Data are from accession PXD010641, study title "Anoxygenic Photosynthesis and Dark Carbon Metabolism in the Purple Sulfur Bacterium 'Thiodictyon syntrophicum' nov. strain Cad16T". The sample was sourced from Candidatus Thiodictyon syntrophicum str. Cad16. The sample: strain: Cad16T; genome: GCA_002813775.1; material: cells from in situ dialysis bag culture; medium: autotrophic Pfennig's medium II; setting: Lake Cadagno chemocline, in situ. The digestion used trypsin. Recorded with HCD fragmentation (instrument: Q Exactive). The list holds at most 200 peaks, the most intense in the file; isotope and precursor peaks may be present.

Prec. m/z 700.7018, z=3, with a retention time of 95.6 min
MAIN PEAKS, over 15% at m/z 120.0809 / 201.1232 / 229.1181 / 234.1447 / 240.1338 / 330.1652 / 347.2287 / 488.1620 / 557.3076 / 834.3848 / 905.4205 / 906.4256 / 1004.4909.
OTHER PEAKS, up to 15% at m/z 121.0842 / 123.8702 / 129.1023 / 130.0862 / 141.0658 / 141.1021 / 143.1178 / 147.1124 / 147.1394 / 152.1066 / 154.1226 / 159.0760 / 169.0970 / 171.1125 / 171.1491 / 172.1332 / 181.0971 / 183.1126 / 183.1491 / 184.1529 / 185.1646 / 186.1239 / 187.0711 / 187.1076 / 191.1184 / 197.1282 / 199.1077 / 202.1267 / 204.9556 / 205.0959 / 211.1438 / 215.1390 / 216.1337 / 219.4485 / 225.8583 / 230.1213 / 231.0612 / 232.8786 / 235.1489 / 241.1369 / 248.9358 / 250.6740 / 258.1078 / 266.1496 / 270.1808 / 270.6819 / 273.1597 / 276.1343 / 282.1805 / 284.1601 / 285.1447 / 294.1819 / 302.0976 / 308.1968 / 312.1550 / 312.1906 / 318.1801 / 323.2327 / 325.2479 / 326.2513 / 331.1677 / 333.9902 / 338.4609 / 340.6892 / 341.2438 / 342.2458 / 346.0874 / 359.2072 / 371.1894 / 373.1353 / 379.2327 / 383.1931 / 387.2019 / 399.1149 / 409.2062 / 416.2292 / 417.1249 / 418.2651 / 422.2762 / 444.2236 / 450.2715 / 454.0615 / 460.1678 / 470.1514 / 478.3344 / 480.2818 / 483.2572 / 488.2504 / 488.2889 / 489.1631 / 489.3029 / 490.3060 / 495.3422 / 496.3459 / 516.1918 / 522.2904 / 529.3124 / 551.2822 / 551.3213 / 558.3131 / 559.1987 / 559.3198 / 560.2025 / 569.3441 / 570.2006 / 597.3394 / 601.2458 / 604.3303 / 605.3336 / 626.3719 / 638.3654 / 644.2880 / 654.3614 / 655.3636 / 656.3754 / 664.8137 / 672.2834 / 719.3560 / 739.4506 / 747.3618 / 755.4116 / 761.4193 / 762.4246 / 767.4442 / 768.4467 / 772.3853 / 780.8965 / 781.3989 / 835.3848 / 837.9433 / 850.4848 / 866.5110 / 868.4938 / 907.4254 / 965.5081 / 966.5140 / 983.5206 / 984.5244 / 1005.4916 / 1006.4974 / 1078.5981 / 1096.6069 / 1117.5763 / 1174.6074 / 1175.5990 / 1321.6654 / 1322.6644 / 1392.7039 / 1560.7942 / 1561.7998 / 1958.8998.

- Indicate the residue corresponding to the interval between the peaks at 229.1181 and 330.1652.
  Taking the difference yields 101.0471, in agreement with threonine (T), residue mass 101.0477.

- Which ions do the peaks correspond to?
  120.0809 is Imm-F | 121.0842 is Imm-F isotope | 129.1023 is y(1)-H2O | 130.0862 is y(1)-NH3 | 141.1021 is internal-PA-CO | 143.1178 is internal-GL-CO | 147.1124 is y(1) | 159.0760 is internal-AD-CO | 169.0970 is internal-PA | 171.1125 is internal-GL | 181.0971 is internal-TP-H2O | 183.1491 is internal-PL-CO | 184.1529 is internal-PL-CO isotope | 187.0711 is internal-AD | 197.1282 is internal-LT-H2O | 199.1077 is internal-TP | 201.1232 is a(2) | 202.1267 is a(2) isotope | 205.0959 is internal-FG | 211.1438 is internal-PL | 215.1390 is internal-LT | 216.1337 is y(2)-H2O | 229.1181 is b(2) | 230.1213 is b(2) isotope | 231.0612 is internal-DD | 234.1447 is y(2) | 235.1489 is y(2) isotope | 240.1338 is internal-PAA | 241.1369 is internal-PAA isotope | 258.1078 is internal-DAA | 270.1808 is internal-GLV | 276.1343 is internal-AFG | 282.1805 is internal-LPA | 294.1819 is internal-LTP-H2O | 302.0976 is internal-ADD | 308.1968 is internal-PLP | 312.1550 is b(3)-H2O | 312.1906 is internal-LTP | 318.1801 is internal-FGL | 330.1652 is b(3) | 331.1677 is b(3) isotope | 346.0874 is internal-DDD | 347.2287 is y(3) | 371.1894 is internal-DAAI | 373.1353 is internal-DDAA | 379.2327 is internal-PLPA | 387.2019 is internal-PAAF | 409.2062 is b(4)-H2O | 417.1249 is internal-ADDD | 418.2651 is y(4) | 444.2236 is internal-PAAFG | 450.2715 is internal-PLPAA | 489.3029 is y(5) | 490.3060 is y(5) isotope | 522.2904 is b(5)-H2O | 557.3076 is internal-PAAFGL | 558.3131 is internal-PAAFGL isotope | 597.3394 is internal-PLPAAF | 604.3303 is y(6) | 605.3336 is y(6) isotope | 719.3560 is y(7) | 761.4193 is b(8)-H2O | 762.4246 is b(8)-H2O isotope | 772.3853 is y(16)-NH3 2+ | 780.8965 is y(16) 2+ | 781.3989 is y(16) 2+ isotope | 834.3848 is y(8) | 835.3848 is y(8) isotope | 905.4205 is y(9) | 906.4256 is y(9) isotope | 907.4254 is y(9) 2nd isotope | 965.5081 is b(10)-H2O | 966.5140 is b(10)-H2O isotope | 983.5206 is b(10) | 984.5244 is b(10) isotope | 1004.4909 is y(10) | 1005.4916 is y(10) isotope | 1006.4974 is y(10) 2nd isotope | 1078.5981 is b(11)-H2O | 1096.6069 is b(11) | 1117.5763 is y(11) | 1321.6654 is y(13) | 1322.6644 is y(13) isotope | 1392.7039 is y(14) | 1560.7942 is y(16) | 1561.7998 is y(16) isotope

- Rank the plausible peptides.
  {"DLTPLPAAFGLVADDDAAISK": "99%"}

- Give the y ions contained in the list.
  y1, y2, y3, y4, y5, y6, y7, y8, y9, y10, y11, y13, y14 and y16.

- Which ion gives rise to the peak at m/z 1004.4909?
  m/z 1004.4909 = y(10); the last 10 residues (VADDDAAISK), charge 1+.

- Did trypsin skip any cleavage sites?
  No, none.